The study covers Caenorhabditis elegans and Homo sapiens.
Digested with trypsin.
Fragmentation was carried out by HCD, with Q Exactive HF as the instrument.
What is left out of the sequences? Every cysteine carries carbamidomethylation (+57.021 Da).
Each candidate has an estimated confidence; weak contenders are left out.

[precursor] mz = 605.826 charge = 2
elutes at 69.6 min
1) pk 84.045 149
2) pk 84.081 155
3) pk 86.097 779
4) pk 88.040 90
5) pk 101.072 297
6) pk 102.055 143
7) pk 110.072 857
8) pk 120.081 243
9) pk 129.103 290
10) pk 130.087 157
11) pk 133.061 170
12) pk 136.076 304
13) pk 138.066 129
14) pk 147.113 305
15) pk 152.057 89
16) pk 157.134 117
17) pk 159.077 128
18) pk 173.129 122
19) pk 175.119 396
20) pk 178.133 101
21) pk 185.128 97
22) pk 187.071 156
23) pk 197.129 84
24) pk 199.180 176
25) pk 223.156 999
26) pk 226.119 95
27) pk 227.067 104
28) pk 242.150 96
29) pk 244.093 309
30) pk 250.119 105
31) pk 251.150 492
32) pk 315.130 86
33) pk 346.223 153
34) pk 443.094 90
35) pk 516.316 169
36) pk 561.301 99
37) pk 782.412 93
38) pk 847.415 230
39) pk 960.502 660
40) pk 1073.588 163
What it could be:
- HIISEDVLER (very high, 99%)
Molecular formula: C52H87N15O18 | Intensity explained: 56% | Backbone bonds with an ion: 5 of 9 | Stretches of unproven order: S4-D6, V7-E9
Peak identities:
223.16: a2+
110.07: immonium H
86.10: immonium L/I
960.50: y8+
251.15: b2+
175.12: y1+
847.42: y7+
516.32: y4+
1073.59: y9+
346.22: b3-H2O+
84.05: immonium E-H2O
102.06: immonium E
88.04: immonium D